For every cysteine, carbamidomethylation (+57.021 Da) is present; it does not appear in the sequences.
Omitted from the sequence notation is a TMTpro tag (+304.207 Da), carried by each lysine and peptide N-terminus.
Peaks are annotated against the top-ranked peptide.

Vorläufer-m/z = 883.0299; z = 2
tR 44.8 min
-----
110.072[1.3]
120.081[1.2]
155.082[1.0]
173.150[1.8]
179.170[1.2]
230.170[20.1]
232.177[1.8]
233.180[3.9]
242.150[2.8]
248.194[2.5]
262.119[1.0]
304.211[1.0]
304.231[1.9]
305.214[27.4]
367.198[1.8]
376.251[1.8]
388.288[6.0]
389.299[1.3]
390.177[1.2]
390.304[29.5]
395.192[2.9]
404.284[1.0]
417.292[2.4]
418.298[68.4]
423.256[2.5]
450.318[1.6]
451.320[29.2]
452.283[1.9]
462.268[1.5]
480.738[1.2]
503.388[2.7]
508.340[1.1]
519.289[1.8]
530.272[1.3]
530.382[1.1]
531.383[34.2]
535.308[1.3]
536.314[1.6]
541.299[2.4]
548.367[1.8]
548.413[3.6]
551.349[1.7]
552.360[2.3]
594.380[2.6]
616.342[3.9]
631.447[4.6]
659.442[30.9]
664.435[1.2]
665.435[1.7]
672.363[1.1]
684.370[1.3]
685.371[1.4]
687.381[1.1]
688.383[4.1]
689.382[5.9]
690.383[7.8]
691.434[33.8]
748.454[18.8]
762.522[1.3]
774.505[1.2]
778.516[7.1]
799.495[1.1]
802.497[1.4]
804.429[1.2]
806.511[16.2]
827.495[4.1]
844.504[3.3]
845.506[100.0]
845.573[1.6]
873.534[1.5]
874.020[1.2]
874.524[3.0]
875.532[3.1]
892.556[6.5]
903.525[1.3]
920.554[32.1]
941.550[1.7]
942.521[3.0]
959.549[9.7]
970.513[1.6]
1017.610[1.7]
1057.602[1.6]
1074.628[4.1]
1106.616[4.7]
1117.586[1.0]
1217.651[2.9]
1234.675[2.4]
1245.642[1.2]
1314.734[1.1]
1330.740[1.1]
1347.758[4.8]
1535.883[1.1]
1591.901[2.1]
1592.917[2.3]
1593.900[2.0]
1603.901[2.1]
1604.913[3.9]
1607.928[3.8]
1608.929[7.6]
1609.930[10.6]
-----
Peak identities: y1 451.32, y2 594.38, y3 691.43, y4 748.45, y5 845.51, y5++ 423.26, y6 959.55, y7 1106.62, y8 1234.68, y9 1347.76, b1 418.30, b2 531.38, b3 659.44, b4 806.51, b5 920.55, b6 1017.61, b7 1074.63, b9 1314.73, y5-H2O 827.50, y6-NH3 942.52, y8-NH3 1217.65, y9-NH3 1330.74, b5-NH3 903.53, b7-NH3 1057.60, a1 390.30, a2 503.39, a3 631.45, a4 778.52, a5 892.56, prec-H2O++ 874.02, prec-NH3++ 874.52, int. PG 155.08, int. IQ 242.15, int. FN 262.12, int. QFN 390.18, int. PGPE[Methyl] 395.19, Imm-F 120.08, intact tag 305.21
Matches:
- IIQFNPGPE[Methyl]K [0.90]
PTMs: methylation on E9
Elemental formula: C70[13C]14H135N15[15N]4O21
Calculated mass: 1764.0431 Da
Error: +1.2 ppm
Bonds covered: 9 of 9
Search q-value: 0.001
Taxon: Homo sapiens
Residues the ladder does not order: none

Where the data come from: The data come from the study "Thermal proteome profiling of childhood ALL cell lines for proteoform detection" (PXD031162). The origin of the sample is Homo sapiens. Sample details: material: cells; health: childhood B cell precursor acute lymphoblastic leukemia; extract: soluble protein after heat treatment; fraction: 56. Peptides were produced with trypsin as the protease. MS instrument: Q Exactive HF | fragmentation: HCD.